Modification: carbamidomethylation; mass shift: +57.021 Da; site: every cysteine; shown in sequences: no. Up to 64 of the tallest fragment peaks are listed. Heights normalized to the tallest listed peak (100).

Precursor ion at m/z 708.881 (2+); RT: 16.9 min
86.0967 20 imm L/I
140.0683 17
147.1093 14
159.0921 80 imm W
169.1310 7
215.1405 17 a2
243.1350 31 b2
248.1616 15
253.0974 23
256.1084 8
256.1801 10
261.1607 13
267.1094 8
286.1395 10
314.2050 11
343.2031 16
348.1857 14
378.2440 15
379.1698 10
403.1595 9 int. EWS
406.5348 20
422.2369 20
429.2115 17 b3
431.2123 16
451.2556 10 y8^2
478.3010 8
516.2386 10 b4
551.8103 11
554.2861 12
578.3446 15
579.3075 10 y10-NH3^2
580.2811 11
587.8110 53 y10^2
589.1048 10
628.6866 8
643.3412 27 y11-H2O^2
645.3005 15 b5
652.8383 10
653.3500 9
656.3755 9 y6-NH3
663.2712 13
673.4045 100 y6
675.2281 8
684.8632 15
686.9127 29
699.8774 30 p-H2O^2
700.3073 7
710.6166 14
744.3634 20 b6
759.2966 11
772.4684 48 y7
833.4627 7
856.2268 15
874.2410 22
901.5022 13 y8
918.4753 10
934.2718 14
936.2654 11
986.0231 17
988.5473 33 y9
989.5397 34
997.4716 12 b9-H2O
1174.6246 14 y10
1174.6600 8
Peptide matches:
1. LEWSEVPSSVRK (very likely)
Modifications: none
Formula: C63H101N17O20
Share of listed intensity explained: 50%
Bonds covered: 5 of 11
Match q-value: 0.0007
Residues the ladder does not order: L1-E2, P7-K12

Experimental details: Protease for the digest: trypsin. Fragmentation method: CID.